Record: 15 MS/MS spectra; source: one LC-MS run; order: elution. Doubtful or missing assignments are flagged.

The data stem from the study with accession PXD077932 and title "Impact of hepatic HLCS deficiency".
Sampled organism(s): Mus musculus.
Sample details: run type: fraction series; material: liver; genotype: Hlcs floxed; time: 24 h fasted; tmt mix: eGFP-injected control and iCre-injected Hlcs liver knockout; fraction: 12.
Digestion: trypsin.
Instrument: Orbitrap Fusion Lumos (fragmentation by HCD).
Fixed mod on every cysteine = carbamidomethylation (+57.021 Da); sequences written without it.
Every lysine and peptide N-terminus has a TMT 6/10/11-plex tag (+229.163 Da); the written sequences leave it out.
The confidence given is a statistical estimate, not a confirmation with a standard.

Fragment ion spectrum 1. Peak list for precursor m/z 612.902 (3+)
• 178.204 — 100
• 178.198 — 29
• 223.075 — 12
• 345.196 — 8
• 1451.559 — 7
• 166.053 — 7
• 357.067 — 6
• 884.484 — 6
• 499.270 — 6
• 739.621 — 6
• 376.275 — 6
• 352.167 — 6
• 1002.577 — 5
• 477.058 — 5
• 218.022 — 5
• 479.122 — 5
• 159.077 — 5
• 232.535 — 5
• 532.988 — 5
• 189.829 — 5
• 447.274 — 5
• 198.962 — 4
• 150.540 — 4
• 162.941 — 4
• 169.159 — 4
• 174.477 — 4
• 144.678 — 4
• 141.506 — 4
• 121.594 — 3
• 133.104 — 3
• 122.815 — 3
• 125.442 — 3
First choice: unidentified
Precursor neutral mass: 1835.684 Da

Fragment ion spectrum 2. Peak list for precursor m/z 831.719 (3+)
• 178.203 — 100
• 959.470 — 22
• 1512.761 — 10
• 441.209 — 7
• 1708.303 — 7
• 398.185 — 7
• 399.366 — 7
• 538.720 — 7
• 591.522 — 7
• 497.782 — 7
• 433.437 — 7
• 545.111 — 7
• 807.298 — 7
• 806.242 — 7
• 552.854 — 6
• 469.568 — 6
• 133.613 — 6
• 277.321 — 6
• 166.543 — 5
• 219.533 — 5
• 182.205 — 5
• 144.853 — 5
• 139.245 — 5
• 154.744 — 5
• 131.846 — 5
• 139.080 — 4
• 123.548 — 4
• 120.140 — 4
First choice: no confident match
Precursor neutral mass: 2492.135 Da

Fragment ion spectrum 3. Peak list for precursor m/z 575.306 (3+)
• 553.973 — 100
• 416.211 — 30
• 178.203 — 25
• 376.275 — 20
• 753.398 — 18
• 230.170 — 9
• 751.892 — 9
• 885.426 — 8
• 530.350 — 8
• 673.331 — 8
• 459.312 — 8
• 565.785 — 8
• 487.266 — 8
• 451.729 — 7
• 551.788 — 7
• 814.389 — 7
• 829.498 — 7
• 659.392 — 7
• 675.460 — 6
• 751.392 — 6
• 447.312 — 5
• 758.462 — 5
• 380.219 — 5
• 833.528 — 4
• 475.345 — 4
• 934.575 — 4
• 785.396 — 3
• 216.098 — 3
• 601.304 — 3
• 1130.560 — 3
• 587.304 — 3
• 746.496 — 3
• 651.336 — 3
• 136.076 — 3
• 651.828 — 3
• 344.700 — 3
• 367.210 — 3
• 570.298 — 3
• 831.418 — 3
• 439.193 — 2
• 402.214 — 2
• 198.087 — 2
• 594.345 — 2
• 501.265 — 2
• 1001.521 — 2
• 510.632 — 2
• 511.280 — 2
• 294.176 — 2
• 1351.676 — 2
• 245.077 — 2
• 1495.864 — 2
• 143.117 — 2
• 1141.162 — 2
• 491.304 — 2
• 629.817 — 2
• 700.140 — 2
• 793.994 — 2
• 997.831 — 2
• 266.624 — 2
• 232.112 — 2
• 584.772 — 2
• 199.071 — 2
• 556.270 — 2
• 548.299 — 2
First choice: unknown
Precursor neutral mass: 1722.896 Da

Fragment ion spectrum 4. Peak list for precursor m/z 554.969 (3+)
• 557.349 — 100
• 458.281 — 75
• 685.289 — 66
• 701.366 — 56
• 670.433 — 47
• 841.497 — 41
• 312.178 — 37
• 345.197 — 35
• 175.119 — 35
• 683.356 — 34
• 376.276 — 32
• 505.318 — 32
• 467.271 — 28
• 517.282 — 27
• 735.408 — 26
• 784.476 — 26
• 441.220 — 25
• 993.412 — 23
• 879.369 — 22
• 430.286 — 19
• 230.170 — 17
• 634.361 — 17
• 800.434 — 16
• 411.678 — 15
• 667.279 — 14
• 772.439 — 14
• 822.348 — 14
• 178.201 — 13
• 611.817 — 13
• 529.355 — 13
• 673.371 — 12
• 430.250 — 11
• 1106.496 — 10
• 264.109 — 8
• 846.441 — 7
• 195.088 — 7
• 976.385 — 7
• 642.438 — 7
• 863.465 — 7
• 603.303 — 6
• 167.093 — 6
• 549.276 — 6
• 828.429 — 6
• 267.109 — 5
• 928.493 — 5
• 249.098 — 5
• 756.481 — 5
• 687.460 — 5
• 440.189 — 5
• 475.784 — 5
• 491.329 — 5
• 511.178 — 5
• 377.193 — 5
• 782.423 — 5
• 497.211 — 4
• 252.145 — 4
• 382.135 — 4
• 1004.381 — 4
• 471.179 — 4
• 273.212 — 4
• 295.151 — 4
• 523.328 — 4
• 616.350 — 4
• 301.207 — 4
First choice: AESPSVQTEEK
Estimated probability: 99%
Precursor neutral mass: 1661.885 Da
Peak identities: {"230.170": "intact tag", "273.212": "a1", "301.207": "b1", "376.276": "y1", "430.250": "b2", "505.318": "y2", "517.282": "b3", "616.350": "y3-H2O", "634.361": "y3", "673.371": "a5", "683.356": "b5-H2O", "701.366": "b5", "735.408": "y4", "772.439": "a6", "782.423": "b6-H2O", "800.434": "b6", "846.441": "y5-NH3", "863.465": "y5", "928.493": "b7"}
Likely co-fragmented peptide: DIVLNGHEDEHR (3+, m/z 554.95): y1 175.119, y2 312.178, y3 441.220, b2 458.281, b3 557.349, b4 670.433, y5 685.289, b5 784.476, y6 822.348, b6 841.497, y7 879.369, y8 993.412, y9 1106.496

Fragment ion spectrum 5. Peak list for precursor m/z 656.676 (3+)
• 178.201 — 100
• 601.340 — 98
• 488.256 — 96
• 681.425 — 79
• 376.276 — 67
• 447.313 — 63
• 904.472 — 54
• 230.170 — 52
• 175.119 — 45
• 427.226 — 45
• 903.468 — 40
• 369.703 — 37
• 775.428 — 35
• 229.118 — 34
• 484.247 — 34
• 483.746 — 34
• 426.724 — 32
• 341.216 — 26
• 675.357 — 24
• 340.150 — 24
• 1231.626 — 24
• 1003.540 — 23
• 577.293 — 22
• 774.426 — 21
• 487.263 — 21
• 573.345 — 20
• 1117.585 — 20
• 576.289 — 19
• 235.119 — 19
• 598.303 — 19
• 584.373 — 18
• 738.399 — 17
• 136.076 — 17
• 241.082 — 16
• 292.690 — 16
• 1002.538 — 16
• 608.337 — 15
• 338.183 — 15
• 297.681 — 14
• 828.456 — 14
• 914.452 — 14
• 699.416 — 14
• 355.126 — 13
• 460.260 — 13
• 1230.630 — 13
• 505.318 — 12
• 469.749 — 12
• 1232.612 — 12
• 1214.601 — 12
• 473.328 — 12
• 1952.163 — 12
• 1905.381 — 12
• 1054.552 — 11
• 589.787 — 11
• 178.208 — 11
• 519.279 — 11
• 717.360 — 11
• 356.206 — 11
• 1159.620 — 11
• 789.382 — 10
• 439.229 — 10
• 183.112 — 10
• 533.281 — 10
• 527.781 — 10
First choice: EEIHNNVEVVHTYR
Estimated probability: 99%
Precursor neutral mass: 1967.006 Da
Peak identities: {"136.076": "Y immonium", "175.119": "y1", "230.170": "intact tag", "338.183": "y2", "369.703": "b4^2", "426.724": "b5^2", "439.229": "y3", "460.260": "a2", "483.746": "b6^2", "484.247": "b6^2 M+1", "488.256": "b2", "533.281": "b7^2", "573.345": "a3", "576.289": "y4", "601.340": "b3", "675.357": "y5", "738.399": "b4", "774.426": "y6", "903.468": "y7", "1002.538": "y8", "1230.630": "y10"}

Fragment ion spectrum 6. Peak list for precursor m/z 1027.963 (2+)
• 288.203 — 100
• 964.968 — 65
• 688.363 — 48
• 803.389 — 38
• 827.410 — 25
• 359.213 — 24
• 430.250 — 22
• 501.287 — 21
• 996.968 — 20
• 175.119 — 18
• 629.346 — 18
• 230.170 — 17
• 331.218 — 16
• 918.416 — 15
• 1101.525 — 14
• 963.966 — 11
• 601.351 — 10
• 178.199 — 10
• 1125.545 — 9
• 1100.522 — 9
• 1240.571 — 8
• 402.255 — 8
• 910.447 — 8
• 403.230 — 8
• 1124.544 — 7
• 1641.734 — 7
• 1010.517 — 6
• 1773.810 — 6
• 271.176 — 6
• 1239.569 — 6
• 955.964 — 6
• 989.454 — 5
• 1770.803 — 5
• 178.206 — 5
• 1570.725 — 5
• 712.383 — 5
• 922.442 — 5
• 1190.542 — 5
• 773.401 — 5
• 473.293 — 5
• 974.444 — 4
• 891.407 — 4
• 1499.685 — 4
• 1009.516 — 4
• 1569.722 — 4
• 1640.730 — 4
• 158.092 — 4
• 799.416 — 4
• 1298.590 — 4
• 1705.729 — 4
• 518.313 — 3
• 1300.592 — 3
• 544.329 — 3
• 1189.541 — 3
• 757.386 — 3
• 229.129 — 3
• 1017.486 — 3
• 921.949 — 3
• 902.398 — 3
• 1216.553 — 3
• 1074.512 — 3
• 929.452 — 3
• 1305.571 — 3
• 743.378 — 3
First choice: no peptide assigned
Precursor neutral mass: 2053.911 Da

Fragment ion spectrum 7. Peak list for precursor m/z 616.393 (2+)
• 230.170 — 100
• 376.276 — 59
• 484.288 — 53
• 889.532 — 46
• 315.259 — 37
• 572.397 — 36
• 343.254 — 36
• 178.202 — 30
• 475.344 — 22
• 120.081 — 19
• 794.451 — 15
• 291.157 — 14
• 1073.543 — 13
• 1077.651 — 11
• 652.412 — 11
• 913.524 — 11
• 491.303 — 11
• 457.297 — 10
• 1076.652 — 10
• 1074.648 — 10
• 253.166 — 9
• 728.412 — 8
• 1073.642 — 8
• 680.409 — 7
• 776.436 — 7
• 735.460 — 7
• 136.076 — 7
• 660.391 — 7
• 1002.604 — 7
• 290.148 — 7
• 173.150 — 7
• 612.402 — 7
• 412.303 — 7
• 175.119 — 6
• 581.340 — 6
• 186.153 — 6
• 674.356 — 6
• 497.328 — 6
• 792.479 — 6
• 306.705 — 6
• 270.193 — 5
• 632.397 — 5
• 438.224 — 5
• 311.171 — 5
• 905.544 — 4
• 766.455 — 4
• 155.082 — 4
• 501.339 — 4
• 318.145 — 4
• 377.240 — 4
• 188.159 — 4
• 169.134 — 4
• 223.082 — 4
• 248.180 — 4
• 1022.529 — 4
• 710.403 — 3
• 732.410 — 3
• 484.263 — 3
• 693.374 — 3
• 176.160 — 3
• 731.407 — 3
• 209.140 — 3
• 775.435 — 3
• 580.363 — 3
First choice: LPGYPVK
Estimated probability: 90%
Precursor neutral mass: 1230.771 Da
Peak identities: {"136.076": "Y immonium", "230.170": "intact tag", "315.259": "a1", "318.145": "int(PGY)", "343.254": "b1", "376.276": "y1", "475.344": "y2", "497.328": "b3", "572.397": "y3", "632.397": "a4", "660.391": "b4", "735.460": "y4", "792.479": "y5", "889.532": "y6"}

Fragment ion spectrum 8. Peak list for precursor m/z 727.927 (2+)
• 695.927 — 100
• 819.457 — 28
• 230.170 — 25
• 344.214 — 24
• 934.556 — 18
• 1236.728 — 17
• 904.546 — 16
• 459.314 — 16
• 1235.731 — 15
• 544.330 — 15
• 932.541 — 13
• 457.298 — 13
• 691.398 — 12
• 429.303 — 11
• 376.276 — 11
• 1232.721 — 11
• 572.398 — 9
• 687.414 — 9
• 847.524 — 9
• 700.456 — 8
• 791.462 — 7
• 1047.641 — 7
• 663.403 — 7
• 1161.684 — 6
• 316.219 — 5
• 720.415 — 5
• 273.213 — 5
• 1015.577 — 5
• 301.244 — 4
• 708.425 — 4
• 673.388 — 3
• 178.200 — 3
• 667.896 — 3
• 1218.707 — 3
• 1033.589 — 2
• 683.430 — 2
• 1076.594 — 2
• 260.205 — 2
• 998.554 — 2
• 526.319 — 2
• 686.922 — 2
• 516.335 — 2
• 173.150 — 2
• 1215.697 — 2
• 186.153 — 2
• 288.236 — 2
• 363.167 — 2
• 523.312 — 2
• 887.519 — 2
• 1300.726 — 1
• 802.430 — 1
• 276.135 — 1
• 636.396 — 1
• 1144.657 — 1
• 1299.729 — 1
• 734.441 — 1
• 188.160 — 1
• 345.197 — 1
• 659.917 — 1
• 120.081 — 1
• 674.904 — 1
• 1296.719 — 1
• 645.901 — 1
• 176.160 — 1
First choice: NISFQIM[+15.9949]K
Estimated probability: 99%
Precursor neutral mass: 1453.839 Da
Peak identities: {"120.081": "F immonium", "230.170": "intact tag", "316.219": "a1", "344.214": "b1", "363.167": "int(SFQ)", "376.276": "y1", "429.303": "a2", "457.298": "b2", "459.314": "y2-CH4SO", "516.335": "a3", "523.312": "y2", "526.319": "b3-H2O", "544.330": "b3", "572.398": "y3-CH4SO", "636.396": "y3", "663.403": "a4", "673.388": "b4-H2O", "691.398": "b4", "695.927": "prec-CH4SO^2", "700.456": "y4-CH4SO", "791.462": "a5", "802.430": "b5-NH3", "819.457": "b5", "847.524": "y5-CH4SO", "904.546": "a6", "932.541": "b6", "934.556": "y6-CH4SO", "998.554": "y6", "1015.577": "b7-CH4SO", "1047.641": "y7-CH4SO"}

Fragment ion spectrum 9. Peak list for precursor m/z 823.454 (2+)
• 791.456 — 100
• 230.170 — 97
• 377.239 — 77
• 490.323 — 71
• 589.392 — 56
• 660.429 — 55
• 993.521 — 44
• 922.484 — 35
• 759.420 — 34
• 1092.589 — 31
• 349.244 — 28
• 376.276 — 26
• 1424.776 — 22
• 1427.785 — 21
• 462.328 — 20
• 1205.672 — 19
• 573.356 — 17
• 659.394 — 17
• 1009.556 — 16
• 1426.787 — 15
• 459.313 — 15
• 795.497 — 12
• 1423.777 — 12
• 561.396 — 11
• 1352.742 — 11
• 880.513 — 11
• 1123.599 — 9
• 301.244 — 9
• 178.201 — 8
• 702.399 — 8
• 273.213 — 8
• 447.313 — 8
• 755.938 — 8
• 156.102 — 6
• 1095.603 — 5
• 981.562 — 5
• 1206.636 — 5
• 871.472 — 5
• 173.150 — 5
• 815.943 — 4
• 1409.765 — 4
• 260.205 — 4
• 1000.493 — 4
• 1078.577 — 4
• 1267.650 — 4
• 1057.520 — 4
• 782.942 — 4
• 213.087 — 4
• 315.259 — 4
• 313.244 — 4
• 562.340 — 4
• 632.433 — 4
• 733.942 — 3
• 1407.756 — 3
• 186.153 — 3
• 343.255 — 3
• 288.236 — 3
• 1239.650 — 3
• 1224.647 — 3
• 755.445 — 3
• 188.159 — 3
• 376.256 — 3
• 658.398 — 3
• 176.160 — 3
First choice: FIVAYGENM[+15.9949]K
Estimated probability: 99%
Precursor neutral mass: 1644.893 Da
Peak identities: {"230.170": "intact tag", "349.244": "a1", "376.276": "y1", "377.239": "b1", "459.313": "y2-CH4SO", "462.328": "a2", "490.323": "b2", "561.396": "a3", "573.356": "y3-CH4SO", "589.392": "b3", "632.433": "a4", "660.429": "b4", "702.399": "y4-CH4SO", "759.420": "y5-CH4SO", "791.456": "prec-CH4SO^2", "880.513": "b6", "922.484": "y6-CH4SO", "981.562": "a7", "993.521": "y7-CH4SO", "1009.556": "b7", "1057.520": "y7", "1092.589": "y8-CH4SO", "1095.603": "a8", "1123.599": "b8", "1205.672": "y9-CH4SO", "1206.636": "b9-CH4SO"}

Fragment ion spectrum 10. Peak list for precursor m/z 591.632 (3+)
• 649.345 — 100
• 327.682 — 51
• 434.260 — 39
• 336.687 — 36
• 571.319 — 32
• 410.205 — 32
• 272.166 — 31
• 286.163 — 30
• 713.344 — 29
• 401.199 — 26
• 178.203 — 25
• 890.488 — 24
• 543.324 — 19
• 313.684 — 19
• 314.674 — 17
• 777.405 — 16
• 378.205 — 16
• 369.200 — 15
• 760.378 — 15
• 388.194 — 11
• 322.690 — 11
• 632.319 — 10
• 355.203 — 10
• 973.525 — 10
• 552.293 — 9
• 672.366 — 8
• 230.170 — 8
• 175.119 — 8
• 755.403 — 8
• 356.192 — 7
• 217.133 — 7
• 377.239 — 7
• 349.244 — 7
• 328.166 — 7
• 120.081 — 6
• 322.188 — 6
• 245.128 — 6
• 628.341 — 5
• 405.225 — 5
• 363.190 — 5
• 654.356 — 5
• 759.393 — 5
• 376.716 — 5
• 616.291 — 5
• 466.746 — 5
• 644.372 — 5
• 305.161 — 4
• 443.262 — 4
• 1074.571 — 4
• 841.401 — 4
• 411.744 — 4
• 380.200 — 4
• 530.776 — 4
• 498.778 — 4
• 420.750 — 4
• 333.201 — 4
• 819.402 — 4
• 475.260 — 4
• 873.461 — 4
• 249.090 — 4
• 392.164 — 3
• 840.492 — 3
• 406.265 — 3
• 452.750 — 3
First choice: FGHTM[+15.9949]LQPFM[+15.9949]FR
Estimated probability: 99%
Precursor neutral mass: 1771.874 Da
Peak identities: {"120.081": "F immonium", "175.119": "y1", "217.133": "int(PF-CO)", "230.170": "intact tag", "245.128": "int(PF)", "249.090": "int(TM[+15.9949])", "286.163": "b3^2", "305.161": "y2-NH3", "322.188": "y2", "327.682": "b4-H2O^2", "336.687": "b4^2", "349.244": "a1", "377.239": "b1", "392.164": "int(PFM[+15.9949])", "401.199": "b5-H2O^2", "405.225": "y3-CH4SO", "406.265": "a2", "410.205": "b5^2", "434.260": "b2", "466.746": "b6^2", "530.776": "b7^2", "543.324": "a3", "552.293": "y4-CH4SO", "571.319": "b3", "616.291": "y4", "644.372": "a4", "649.345": "y5-CH4SO", "654.356": "b4-H2O", "672.366": "b4", "713.344": "y5", "755.403": "b5-CH4SO", "777.405": "y6-CH4SO", "819.402": "b5", "841.401": "y6", "890.488": "y7-CH4SO"}

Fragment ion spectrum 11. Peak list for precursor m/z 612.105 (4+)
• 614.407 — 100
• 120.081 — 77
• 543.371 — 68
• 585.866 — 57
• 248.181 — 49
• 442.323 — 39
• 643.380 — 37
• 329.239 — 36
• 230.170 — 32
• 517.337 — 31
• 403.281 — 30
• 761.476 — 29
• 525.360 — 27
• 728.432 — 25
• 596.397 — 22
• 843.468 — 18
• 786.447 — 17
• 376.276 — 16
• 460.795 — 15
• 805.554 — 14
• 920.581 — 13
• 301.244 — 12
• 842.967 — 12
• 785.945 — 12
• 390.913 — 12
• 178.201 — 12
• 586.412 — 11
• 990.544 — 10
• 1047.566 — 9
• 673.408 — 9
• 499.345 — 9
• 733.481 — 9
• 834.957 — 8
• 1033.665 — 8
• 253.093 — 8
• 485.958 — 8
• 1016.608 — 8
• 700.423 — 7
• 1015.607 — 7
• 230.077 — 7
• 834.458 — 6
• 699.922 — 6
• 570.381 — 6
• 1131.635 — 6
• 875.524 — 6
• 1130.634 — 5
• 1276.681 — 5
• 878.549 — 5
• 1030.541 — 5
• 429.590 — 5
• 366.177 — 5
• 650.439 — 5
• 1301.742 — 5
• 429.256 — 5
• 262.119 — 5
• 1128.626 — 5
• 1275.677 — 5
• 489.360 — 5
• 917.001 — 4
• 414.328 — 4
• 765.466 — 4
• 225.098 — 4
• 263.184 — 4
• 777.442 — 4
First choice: no confident match
Precursor neutral mass: 2444.391 Da

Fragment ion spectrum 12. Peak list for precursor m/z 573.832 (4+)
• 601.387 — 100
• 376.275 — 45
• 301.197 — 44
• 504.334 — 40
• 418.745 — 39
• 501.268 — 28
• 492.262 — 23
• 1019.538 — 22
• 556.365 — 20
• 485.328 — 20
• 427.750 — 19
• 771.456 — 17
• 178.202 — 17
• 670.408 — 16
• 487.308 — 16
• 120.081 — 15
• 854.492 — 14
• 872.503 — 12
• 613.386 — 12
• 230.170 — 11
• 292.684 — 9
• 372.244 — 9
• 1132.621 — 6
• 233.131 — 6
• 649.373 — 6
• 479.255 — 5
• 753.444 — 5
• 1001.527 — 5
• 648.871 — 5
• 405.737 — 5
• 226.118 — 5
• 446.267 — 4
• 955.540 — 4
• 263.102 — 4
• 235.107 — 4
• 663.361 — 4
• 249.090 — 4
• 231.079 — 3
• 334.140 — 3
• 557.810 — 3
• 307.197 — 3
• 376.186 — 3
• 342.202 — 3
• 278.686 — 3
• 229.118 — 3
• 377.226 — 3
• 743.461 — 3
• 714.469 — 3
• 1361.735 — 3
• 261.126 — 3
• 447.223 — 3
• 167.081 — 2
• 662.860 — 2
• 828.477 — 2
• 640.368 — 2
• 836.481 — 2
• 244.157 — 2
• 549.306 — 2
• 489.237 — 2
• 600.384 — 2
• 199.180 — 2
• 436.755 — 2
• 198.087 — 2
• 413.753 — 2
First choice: AALAGGTTM[+15.9949]IIDFAIPQK
Estimated probability: 99%
Precursor neutral mass: 2291.299 Da
Peak identities: {"120.081": "F immonium", "226.118": "int(PQ)", "229.118": "int(ID)", "230.170": "intact tag", "231.079": "int(TM[+15.9949]-H2O)", "233.131": "int(M[+15.9949]I-CO)", "235.107": "int(DF-CO)", "244.157": "y2-NH3^2", "249.090": "int(TM[+15.9949])", "261.126": "int(M[+15.9949]I)", "263.102": "int(DF)", "292.684": "y3-NH3^2", "301.197": "y3^2", "334.140": "int(DFA)", "342.202": "int(IID)", "372.244": "b2", "376.186": "int(IDF)", "376.275": "y1", "447.223": "int(IDFA)", "485.328": "b3", "487.308": "y2-NH3", "489.237": "int(M[+15.9949]IID)", "504.334": "y2", "556.365": "b4", "601.387": "y3", "613.386": "b5", "670.408": "b6", "714.469": "y4", "743.461": "a7", "753.444": "b7-H2O", "771.456": "b7", "854.492": "b8-H2O", "872.503": "b8", "955.540": "b9-CH4SO", "1001.527": "b9-H2O", "1019.538": "b9", "1132.621": "b10"}

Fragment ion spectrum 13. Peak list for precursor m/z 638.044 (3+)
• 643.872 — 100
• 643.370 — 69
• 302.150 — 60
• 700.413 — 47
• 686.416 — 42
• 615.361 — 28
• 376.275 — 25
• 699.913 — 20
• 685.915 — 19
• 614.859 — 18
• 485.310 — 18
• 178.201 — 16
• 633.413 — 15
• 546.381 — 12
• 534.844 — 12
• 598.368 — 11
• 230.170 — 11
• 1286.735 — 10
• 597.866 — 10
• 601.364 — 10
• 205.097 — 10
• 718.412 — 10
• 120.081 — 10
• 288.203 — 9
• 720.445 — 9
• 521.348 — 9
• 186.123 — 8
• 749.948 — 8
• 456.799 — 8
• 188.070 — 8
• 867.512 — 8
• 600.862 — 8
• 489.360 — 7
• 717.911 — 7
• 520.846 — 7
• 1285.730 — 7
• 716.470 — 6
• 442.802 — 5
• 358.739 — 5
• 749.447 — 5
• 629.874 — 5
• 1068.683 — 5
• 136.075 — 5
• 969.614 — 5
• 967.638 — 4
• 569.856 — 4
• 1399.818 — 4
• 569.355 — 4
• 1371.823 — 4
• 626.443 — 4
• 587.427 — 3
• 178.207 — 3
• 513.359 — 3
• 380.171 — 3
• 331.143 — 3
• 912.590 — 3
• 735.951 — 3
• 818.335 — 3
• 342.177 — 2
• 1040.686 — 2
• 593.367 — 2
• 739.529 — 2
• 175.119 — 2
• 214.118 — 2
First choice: no peptide assigned
Precursor neutral mass: 1911.110 Da

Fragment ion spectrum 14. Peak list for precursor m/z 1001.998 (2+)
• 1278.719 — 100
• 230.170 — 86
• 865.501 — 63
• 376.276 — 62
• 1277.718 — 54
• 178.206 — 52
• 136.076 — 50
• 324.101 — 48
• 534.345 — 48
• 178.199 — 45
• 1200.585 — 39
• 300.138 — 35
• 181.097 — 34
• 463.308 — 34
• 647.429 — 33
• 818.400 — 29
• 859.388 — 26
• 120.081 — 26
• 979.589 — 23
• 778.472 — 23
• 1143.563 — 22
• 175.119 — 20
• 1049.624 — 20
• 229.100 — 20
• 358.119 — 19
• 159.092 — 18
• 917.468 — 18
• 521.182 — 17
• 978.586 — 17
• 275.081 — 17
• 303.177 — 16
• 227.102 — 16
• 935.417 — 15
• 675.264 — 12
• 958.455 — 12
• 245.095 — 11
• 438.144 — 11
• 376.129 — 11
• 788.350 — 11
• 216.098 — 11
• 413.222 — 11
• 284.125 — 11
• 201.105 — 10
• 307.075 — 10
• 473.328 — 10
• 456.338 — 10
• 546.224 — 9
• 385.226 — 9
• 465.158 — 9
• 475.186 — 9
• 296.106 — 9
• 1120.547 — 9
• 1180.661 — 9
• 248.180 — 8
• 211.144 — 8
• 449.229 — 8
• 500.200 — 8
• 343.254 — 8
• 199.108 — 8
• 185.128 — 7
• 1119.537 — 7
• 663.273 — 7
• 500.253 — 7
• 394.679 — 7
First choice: unassigned
Precursor neutral mass: 2001.981 Da

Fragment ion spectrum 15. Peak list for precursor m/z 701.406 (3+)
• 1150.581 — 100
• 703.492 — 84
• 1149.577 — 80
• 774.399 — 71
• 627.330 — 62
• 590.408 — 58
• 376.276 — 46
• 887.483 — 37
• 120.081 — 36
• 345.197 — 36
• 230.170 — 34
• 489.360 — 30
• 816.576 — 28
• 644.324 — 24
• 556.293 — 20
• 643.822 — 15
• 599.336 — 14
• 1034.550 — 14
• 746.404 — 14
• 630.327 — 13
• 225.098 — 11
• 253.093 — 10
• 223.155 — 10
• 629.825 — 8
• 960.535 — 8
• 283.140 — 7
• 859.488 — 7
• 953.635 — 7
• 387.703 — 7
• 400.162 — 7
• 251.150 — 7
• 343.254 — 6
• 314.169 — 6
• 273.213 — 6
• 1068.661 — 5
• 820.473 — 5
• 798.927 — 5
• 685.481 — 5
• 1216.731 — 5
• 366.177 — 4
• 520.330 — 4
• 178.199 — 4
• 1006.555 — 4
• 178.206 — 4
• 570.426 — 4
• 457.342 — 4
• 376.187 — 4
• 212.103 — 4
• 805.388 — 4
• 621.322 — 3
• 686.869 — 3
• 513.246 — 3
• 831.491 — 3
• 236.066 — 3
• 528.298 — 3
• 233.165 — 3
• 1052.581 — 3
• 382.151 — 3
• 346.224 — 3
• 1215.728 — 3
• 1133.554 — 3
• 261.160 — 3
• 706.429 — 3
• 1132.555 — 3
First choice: no confident match
Precursor neutral mass: 2101.196 Da